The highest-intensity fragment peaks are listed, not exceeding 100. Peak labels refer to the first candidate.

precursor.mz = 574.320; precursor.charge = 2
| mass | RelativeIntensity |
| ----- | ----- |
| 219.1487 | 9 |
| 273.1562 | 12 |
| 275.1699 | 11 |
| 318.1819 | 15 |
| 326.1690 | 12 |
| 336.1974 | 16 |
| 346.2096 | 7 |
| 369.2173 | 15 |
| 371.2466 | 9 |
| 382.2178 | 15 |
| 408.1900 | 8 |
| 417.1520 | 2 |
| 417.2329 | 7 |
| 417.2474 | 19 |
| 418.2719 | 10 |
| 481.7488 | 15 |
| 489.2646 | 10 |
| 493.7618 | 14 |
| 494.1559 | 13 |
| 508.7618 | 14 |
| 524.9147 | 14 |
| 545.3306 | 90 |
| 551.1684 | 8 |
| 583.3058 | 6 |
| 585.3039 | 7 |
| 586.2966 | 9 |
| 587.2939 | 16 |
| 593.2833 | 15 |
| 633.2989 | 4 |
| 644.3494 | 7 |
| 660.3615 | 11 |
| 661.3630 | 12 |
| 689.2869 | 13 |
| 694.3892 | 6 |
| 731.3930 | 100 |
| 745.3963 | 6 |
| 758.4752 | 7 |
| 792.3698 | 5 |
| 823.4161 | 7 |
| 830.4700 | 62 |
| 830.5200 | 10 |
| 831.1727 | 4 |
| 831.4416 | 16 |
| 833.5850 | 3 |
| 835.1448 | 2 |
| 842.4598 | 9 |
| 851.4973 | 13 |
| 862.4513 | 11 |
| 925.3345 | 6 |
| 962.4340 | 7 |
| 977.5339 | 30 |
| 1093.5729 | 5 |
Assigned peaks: 545.33: y5; 660.36: y6; 731.39: y7; 830.47: y8; 977.53: y9; 489.26: y9++; 318.18: b3; 417.25: b4; 585.30: b6-H2O; 326.17: internal-DPI
Ranked matches:
1. AVFVADPISTK	0.99
Formula: C53H86N12O16
Calculated mass: 1146.6285 Da
Explained intensity: 47%
Backbone bonds with an ion: 5 of 10
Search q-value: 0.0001
Protein match: Aspartate-semialdehyde dehydrogenase (asd, Q579A8)
Protein positions: 176-186
Residues the ladder does not order: A1-V2, P7-K11

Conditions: Organism of origin: Brucella abortus. Sample conditions: material: cell lysate; extract: Strep-tag affinity pull-down of MpcA (MagStrep XT beads). Digest: trypsin. Measurements were performed with timsTOF Pro as the instrument.